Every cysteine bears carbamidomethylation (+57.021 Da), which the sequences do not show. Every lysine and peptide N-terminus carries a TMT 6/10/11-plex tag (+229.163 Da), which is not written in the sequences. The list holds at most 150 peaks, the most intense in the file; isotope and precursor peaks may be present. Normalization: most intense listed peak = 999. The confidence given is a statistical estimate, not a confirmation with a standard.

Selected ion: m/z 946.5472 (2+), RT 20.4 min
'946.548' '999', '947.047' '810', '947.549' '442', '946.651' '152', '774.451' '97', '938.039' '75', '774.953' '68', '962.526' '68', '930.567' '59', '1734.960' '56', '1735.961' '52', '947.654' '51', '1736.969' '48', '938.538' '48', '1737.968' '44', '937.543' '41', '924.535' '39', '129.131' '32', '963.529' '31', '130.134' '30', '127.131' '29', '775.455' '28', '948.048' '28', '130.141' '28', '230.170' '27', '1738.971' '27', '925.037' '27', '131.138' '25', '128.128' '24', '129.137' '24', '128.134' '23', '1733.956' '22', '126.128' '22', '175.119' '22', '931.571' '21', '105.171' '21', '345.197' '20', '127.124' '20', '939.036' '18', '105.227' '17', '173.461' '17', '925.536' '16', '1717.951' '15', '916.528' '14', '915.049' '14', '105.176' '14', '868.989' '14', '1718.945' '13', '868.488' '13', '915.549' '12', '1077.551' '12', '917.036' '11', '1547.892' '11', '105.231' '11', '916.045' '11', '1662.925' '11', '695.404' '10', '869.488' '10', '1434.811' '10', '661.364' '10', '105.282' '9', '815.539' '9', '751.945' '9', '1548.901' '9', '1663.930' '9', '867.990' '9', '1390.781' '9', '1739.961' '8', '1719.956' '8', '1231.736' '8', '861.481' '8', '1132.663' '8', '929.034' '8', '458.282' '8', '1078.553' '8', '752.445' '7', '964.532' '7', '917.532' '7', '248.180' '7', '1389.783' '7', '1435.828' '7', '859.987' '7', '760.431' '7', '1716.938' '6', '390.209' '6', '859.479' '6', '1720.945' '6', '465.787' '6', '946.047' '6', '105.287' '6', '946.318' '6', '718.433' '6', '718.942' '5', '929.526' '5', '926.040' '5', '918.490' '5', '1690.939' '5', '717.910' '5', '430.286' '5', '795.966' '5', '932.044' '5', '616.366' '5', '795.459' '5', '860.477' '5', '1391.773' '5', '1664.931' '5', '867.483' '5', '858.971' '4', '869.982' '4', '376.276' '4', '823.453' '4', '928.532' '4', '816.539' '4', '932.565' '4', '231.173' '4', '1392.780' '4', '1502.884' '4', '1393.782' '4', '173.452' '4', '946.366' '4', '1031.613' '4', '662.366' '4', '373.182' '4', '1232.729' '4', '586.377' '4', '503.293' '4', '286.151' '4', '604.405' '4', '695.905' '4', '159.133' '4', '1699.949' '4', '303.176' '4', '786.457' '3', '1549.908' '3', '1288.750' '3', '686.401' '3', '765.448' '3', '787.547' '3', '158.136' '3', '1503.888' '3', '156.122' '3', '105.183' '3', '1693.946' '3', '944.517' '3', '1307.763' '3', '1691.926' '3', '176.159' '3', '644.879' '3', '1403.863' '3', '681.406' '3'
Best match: DIKDTTVGTLSQR
Confidence: 99%
Could also be: nothing close
Formula: C75[13C]8H144N20[15N]2O27
Calculated monoisotopic mass: 1891.0780 Da
Mass error: +1.0 ppm
Share of listed intensity explained: 77%
Order not fixed by the main ion series: none
Interpreted peaks: [(126.13, "tag reporter"), (127.12, "tag reporter"), (127.13, "tag reporter"), (128.13, "tag reporter"), (128.13, "tag reporter"), (129.13, "tag reporter"), (129.14, "tag reporter"), (130.13, "tag reporter"), (130.14, "tag reporter"), (131.14, "tag reporter"), (175.12, "y1"), (230.17, "cleaved tag"), (231.17, "cleaved tag M+1"), (286.15, "y2-NH3"), (303.18, "y2"), (345.20, "b1"), (373.18, "y3-NH3"), (390.21, "y3"), (430.29, "a2"), (458.28, "b2"), (503.29, "y4"), (586.38, "internal IKD"), (616.37, "b7^2"), (644.88, "b8^2"), (661.36, "y6"), (662.37, "y6 M+1"), (686.40, "b9-H2O^2"), (695.40, "b9^2"), (695.91, "b9^2 M+1"), (717.91, "y11^2"), (751.95, "b10^2"), (752.45, "b10^2 M+1"), (760.43, "y7"), (765.45, "y12-H2O^2"), (774.45, "y12^2"), (774.95, "y12^2 M+1"), (775.46, "y12^2 M+2"), (786.46, "b11-H2O^2"), (787.55, "a3"), (795.46, "b11^2"), (795.97, "b11^2 M+1"), (815.54, "b3"), (816.54, "b3 M+1"), (861.48, "y8"), (930.57, "b4"), (931.57, "b4 M+1"), (937.54, "p-H2O^2"), (938.04, "p-NH3^2"), (938.54, "p-NH3^2 M+1"), (939.04, "p-NH3^2 M+2"), (944.52, "y9-H2O"), (946.55, "p^2"), (947.05, "p^2 M+1"), (947.55, "p^2 M+2"), (948.05, "p^2 M+3"), (962.53, "y9"), (963.53, "y9 M+1"), (964.53, "y9 M+2"), (1031.61, "b5"), (1077.55, "y10"), (1078.55, "y10 M+1"), (1132.66, "b6"), (1231.74, "b7"), (1232.73, "b7 M+1"), (1288.75, "b8"), (1434.81, "y11"), (1502.88, "b10"), (1503.89, "b10 M+1"), (1547.89, "y12"), (1548.90, "y12 M+1"), (1549.91, "y12 M+2"), (1699.95, "b12-H2O")]

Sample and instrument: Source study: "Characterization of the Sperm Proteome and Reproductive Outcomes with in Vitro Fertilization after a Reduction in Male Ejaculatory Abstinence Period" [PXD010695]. Origin (species): Homo sapiens. Conditions of this sample: material: sperm from semen; clinical group: normal. Protein digestion was performed with trypsin. Mass spectrometer: Orbitrap Fusion. Fragmentation method: HCD.